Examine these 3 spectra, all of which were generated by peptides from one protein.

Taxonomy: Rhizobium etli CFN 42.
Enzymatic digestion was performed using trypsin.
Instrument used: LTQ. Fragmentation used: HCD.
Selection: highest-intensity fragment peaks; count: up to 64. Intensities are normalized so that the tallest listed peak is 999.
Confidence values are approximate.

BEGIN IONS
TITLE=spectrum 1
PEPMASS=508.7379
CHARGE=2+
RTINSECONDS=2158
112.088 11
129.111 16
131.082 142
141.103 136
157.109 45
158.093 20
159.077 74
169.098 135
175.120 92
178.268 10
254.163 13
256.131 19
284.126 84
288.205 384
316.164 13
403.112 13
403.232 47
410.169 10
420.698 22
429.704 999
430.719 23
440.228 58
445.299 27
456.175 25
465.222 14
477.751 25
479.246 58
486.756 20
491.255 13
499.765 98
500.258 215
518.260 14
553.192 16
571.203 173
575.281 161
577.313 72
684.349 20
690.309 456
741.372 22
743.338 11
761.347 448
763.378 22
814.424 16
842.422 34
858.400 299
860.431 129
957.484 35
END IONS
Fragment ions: {"175.120": "y1 +R", "288.205": "y2 +L", "403.232": "y3 +D", "518.260": "y4 +D", "575.281": "y5 +G", "690.309": "y6 +N[Deamidated]", "761.347": "y7 +A", "858.400": "y8 +P", "429.704": "y8(2+)", "465.222": "y9(2+) +A", "159.077": "b2 +SA", "256.131": "b3 +P", "157.109": "y1-H2O", "158.093": "y1-NH3", "743.338": "y7-H2O", "420.698": "y8-H2O(2+)", "131.082": "a2", "141.103": "internal-AP-CO", "169.098": "internal-AP", "284.126": "internal-PAN[Deamidated]", "403.112": "internal-N[Deamidated]GDD", "456.175": "internal-PAN[Deamidated]GD", "571.203": "internal-PAN[Deamidated]GDD", "112.088": "imm(R-NH3)"}
Sequence: SAPAN[Deamidated]GDDLR
Estimated confidence: 99%
Other candidates: none close

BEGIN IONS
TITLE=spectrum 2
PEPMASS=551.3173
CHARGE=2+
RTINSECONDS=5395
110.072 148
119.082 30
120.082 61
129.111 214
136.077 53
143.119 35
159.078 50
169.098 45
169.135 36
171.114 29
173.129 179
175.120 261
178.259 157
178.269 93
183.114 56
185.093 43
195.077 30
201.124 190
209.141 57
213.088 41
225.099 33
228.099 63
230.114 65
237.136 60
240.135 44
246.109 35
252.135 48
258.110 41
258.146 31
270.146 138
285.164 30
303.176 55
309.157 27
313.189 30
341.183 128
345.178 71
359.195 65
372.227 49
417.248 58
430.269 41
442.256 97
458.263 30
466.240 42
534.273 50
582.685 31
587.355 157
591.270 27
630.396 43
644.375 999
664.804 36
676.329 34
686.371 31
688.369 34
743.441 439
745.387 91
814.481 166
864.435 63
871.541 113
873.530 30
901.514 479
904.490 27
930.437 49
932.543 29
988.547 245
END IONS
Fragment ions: {"175.120": "y1 +R", "417.248": "y3 +IE", "587.355": "y5 +GL", "644.375": "y6 +G", "743.441": "y7 +V", "372.227": "y7(2+)", "814.481": "y8 +A", "901.514": "y9 +S", "988.547": "y10 +S", "201.124": "b2 +LS", "359.195": "b4 +SA", "458.263": "b5 +V", "442.256": "y9-H2O(2+)", "183.114": "b2-H2O", "270.146": "b3-H2O", "341.183": "b4-H2O", "173.129": "a2", "430.269": "a5", "143.119": "internal-AV-CO", "159.078": "internal-SA", "171.114": "internal-AV", "228.099": "internal-SSA-H2O", "240.135": "internal-SAV-H2O", "246.109": "internal-SSA", "258.146": "internal-SAV", "345.178": "internal-SSAV"}
Sequence: LSSAVGGLIER
Estimated confidence: 99%
Other candidates: none close

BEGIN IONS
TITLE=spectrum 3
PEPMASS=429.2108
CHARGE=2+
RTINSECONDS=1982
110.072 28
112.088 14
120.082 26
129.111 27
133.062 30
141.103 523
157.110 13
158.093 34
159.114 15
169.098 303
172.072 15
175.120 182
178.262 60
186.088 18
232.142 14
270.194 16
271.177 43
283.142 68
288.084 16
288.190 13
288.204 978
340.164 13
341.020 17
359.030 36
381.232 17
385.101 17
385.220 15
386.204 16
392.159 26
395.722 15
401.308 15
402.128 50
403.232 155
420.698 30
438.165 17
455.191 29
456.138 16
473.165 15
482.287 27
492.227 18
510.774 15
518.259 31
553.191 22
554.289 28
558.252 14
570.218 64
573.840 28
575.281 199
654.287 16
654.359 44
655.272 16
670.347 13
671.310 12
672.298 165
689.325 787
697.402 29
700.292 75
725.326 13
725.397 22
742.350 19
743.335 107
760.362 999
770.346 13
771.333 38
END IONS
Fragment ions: {"175.120": "y1 +R", "288.204": "y2 +L", "403.232": "y3 +D", "518.259": "y4 +D", "575.281": "y5 +G", "689.325": "y6 +N", "760.362": "y7 +A", "169.098": "b2 +PA", "283.142": "b3 +N", "340.164": "b4 +G", "455.191": "b5 +D", "570.218": "b6 +D", "157.110": "y1-H2O", "158.093": "y1-NH3", "270.194": "y2-H2O", "271.177": "y2-NH3", "385.220": "y3-H2O", "386.204": "y3-NH3", "558.252": "y5-NH3", "671.310": "y6-H2O", "672.298": "y6-NH3", "742.350": "y7-H2O", "743.335": "y7-NH3", "438.165": "b5-NH3", "553.191": "b6-NH3", "141.103": "a2", "420.698": "prec-NH3(2+)", "172.072": "internal-NG", "186.088": "internal-AN", "288.084": "internal-GDD", "402.128": "internal-NGDD", "112.088": "imm(R-NH3)"}
Sequence: PANGDDLR
Estimated confidence: 99%
Other candidates: none close

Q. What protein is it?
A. Pyrophosphate--fructose 6-phosphate 1-phosphotransferase (pfk, Q2K6A6).

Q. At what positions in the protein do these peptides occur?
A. LSSAVGGLIER (18-28), SAPANGDDLR (328-337), PANGDDLR (330-337).

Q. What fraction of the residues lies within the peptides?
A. Coverage = 21/403 residues = 5%.